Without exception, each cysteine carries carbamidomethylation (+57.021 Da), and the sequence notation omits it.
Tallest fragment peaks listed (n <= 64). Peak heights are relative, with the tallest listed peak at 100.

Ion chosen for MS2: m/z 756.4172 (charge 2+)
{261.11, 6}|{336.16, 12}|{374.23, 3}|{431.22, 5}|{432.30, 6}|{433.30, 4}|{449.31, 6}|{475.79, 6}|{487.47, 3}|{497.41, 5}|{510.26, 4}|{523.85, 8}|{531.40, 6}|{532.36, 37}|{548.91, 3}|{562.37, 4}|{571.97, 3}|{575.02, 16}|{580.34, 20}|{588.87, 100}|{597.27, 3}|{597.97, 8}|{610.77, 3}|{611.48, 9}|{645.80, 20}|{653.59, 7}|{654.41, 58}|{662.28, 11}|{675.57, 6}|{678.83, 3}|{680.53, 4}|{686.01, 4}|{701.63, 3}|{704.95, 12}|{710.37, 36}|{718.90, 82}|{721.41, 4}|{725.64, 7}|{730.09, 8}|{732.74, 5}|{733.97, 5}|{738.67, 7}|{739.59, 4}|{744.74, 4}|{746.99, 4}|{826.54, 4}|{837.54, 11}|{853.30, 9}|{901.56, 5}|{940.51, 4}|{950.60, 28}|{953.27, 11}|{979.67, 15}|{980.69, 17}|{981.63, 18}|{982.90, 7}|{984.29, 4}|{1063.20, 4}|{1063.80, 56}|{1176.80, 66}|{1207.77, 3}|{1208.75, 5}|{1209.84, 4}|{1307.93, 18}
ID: RLLNNPELLLMEG
P(correct): 99%
Bonds covered: 8 of 12 | Measured neutral mass: 1510.820 Da | Order not fixed by the main ion series: R1-N4, P6-E7
What each peak is: b10²⁺ = 588.87; b12²⁺ = 718.90; b10 = 1176.80; b11²⁺ = 654.41; b9 = 1063.80; b9²⁺ = 532.36; b8 = 950.60; b11 = 1307.93; y3 = 336.16; b7 = 837.54; b5 = 611.48; y6 = 675.57; y4 = 449.31; y4-NH3 = 432.30; y8 = 901.56; y4-H2O = 431.22; b4 = 497.41; y5 = 562.37; a6 = 680.53

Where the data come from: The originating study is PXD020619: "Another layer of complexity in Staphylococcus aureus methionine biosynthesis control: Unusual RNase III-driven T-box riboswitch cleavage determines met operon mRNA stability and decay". The biological source of the sample is Staphylococcus aureus subsp. aureus str. Newman. The peptides come from proteins digested with trypsin. Fragment ions were generated by CID. Fragments were measured at unit resolution, so match them within 0.5 m/z.